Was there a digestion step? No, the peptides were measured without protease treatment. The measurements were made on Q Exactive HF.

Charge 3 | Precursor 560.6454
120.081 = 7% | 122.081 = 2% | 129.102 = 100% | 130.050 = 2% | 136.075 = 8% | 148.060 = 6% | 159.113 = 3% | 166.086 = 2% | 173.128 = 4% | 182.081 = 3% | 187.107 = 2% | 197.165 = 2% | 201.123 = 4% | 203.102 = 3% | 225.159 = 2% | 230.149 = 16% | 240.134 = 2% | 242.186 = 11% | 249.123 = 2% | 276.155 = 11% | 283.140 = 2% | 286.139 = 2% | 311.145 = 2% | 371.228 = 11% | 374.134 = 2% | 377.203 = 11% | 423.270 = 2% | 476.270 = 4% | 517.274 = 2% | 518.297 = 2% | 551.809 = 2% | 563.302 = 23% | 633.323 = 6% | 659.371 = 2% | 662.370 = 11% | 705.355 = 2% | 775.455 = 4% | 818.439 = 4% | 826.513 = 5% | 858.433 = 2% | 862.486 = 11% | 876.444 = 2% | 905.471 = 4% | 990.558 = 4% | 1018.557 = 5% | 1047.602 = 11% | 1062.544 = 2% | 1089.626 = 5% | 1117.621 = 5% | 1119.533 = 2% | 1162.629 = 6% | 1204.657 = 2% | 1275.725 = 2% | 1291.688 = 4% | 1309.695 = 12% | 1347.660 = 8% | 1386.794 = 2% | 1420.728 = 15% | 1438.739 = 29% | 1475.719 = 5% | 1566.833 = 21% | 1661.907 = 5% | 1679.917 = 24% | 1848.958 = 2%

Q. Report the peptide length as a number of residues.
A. 15 residues long.

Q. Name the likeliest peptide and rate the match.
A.
* LKEFDGKSLVSVTKE	99%

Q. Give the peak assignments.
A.
148.060	y1
276.155	y2
377.203	y3
476.270	y4
563.302	y5
662.370	y6
775.455	y7
862.486	y8
1047.602	y10
1162.629	y11
1309.695	y12
1438.739	y13
1566.833	y14
242.186	b2
371.228	b3
518.297	b4
633.323	b5
818.439	b7
905.471	b8
1018.557	b9
1117.621	b10
1204.657	b11
130.050	y1-H2O
1291.688	y12-H2O
1420.728	y13-H2O
225.159	b2-NH3
990.558	a9
1089.626	a10
1679.917	prec
159.113	int. VS-CO
173.128	int. SL-CO
187.107	int. VS
201.123	int. SL
230.149	int. TK
120.081	F immonium

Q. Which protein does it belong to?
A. Heat shock protein HSP 90-beta (HSP90AB1, P08238, Homo sapiens), residues 525 to 539 (shared; other genes: 2).